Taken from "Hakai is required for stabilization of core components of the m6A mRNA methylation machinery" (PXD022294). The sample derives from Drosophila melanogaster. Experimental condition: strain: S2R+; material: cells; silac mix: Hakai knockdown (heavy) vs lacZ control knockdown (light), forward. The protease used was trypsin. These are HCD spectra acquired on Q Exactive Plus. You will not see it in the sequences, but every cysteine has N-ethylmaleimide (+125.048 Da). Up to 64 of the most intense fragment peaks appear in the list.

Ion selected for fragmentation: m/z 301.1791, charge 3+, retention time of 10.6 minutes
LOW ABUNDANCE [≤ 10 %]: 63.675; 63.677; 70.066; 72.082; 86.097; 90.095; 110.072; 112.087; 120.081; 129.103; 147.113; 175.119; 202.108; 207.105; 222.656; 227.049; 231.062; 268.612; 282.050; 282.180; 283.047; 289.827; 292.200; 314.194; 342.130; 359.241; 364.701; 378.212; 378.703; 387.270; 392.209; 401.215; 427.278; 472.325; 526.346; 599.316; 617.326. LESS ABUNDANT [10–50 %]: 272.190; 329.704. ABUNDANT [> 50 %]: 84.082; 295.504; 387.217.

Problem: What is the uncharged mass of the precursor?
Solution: Neutral mass = 3 × (m/z − 1.00728) = 900.515 Da.

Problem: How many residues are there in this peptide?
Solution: Peptide length = 7 residues.

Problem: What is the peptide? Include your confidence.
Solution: KDDVLRR [very strong]

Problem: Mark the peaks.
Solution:
mz,ion
175.119,y1
222.656,y3 2+
272.190,y4 2+
329.704,y5 2+
387.217,y6 2+
314.194,y2-NH3
427.278,y3-NH3
526.346,y4-NH3
378.212,y6-H2O 2+
378.703,y6-NH3 2+
342.130,b3-NH3
295.504,precursor-NH3 3+
231.062,internal-DD
72.082,imm. V
84.082,imm. K-NH3
86.097,imm. L/I
112.087,imm. R-NH3

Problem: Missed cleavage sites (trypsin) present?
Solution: Yes, 2: after K1 and R6.

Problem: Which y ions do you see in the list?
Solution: y1, y3, y4, y5 and y6.

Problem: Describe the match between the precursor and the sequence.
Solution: theoretical_mz=301.1786; error=+1.5 ppm.

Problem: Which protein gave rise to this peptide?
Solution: Heat shock protein 60A (Hsp60A, O02649), residues 360 to 366.